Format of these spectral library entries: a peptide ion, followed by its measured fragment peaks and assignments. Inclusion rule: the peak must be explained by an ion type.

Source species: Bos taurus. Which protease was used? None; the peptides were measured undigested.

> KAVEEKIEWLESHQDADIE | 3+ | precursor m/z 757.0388
148.060   39 "y(1)+",
261.143   22 "y(2)+",
1113.586   16 "b(9)+",
1226.674   14 "b(10)+",
1355.720   10 "b(11)+",
1579.800   12 "b(13)+",
1707.868   14 "b(14)+",
1822.889   49 "b(15)+",
1893.926   63 "b(16)+",
1991.935   109 "b(17)-NH3+",
2008.953   999 "b(17)+",
2069.962   16 "y(17)+",
2094.046   72 "a(18)+",
2104.017   14 "b(18)-H2O+",
2122.037   173 "b(18)+",
2140.992   20 "y(18)+",
2269.086   95 "p+"
Confidence in the match: very strong

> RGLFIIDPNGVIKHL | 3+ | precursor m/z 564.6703
110.071   486 "immonium H",
120.080   278 "immonium F",
212.102   62 "int(PN)",
229.117   73 "int(ID)",
242.185   76 "int(IK)",
269.159   157 "y(2)+",
474.280   300 "b(4)+",
510.338   80 "y(4)+",
553.321   61 "y(10)++",
559.369   105 "a(5)+",
587.365   722 "b(5)+",
666.428   123 "y(6)+",
672.455   73 "a(6)+",
700.452   166 "b(6)+",
780.468   91 "y(7)+",
815.475   999 "b(7)+",
860.489   316 "y(8)-NH3+",
877.524   909 "y(8)+",
992.553   57 "y(9)+",
1542.876   120 "b(14)-H2O+",
1691.989   166 "p+"
Confidence in the match: very strong

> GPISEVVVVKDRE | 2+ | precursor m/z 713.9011
127.086   11 "a(2)+",
155.081   27 "b(2)+",
268.164   11 "b(3)+",
484.238   14 "b(5)+",
547.282   23 "y(4)+",
583.307   18 "b(6)+",
646.350   35 "y(5)+",
682.378   16 "b(7)+",
745.419   61 "y(6)+",
844.487   90 "y(7)+",
943.554   78 "y(8)+",
1072.595   44 "y(9)+",
1159.628   185 "y(10)+",
1272.707   26 "y(11)+",
1279.725   12 "b(12)+",
1426.785   999 "p+"
Confidence in the match: very strong

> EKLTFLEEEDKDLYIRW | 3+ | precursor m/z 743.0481
102.055   21 "a(1)+",
120.080   86 "immonium F",
136.075   40 "immonium Y",
215.138   16 "int(LT)",
221.128   15 "int(TF-CO)",
240.133   189 "b(2)-H2O+",
243.133   15 "int(LE)",
249.122   23 "int(TF)",
258.143   29 "b(2)+",
353.217   54 "b(3)-H2O+",
361.197   31 "y(2)+",
371.227   92 "b(3)+",
454.264   27 "b(4)-H2O+",
474.280   23 "y(3)+",
554.789   24 "y(8)++",
601.333   22 "b(5)-H2O+",
637.344   75 "y(4)+",
674.829   16 "y(10)-H2O++",
750.428   95 "y(5)+",
865.456   149 "y(6)+",
993.552   104 "y(7)+",
1101.540   15 "b(9)-H2O+",
1108.583   42 "y(8)+",
1216.557   16 "b(10)-H2O+",
1237.622   62 "y(9)+",
1366.654   86 "y(10)+",
1459.688   27 "b(12)-H2O+",
1477.689   69 "b(12)+",
1495.702   235 "y(11)+",
1608.783   280 "y(12)+",
1755.852   444 "y(13)+",
1838.892   46 "y(14)-H2O+",
1856.899   915 "y(14)+",
1951.973   81 "y(15)-H2O+",
1969.981   999 "y(15)+",
2023.021   75 "b(16)+",
2098.077   116 "y(16)+",
2227.121   320 "p+"
Confidence in the match: very strong